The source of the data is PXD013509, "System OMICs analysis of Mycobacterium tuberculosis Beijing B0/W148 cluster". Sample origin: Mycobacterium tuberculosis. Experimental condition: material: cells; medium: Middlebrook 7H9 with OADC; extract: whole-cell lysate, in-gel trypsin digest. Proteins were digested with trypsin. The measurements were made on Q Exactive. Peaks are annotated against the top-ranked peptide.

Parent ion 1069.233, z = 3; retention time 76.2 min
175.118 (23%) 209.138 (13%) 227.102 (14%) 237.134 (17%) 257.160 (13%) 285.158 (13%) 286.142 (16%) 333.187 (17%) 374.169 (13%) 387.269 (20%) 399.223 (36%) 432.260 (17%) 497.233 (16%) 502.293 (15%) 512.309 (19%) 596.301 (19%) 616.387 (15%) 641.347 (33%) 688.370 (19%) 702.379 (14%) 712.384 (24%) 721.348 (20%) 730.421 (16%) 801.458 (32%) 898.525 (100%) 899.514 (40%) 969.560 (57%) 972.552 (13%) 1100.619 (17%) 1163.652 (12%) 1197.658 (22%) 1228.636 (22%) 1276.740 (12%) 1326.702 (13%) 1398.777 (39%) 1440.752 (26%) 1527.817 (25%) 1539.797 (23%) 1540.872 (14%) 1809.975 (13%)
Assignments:
y1 175.118
y2-NH3 257.160
y3 387.269
int. PDAVN 497.233
y4 502.293
int. PDAVNV 596.301
b7 702.379
b8 801.458
y7 898.525
y8 969.560
y10 1197.658
y11 1326.702
y12 1440.752
y13 1539.797
y17 1809.975
Proposed peptide: LALAGEFVPDAVNVGGGVVNEEVAPWLDLVR
Probability: 90%
Lower-ranked matches: none in contention
Mods: none
Molecular formula: C146H229N37O44
Calculated mass: 3204.6819 Da
Share of listed intensity explained: 45%
Bond coverage: 12 of 30
Species: Mycobacterium tuberculosis
Measured neutral mass: 3204.677 Da
Residues whose order the peaks leave open: L1-F7, P9-V14, G15-V18, E22-V23, P25-L27, L29-V30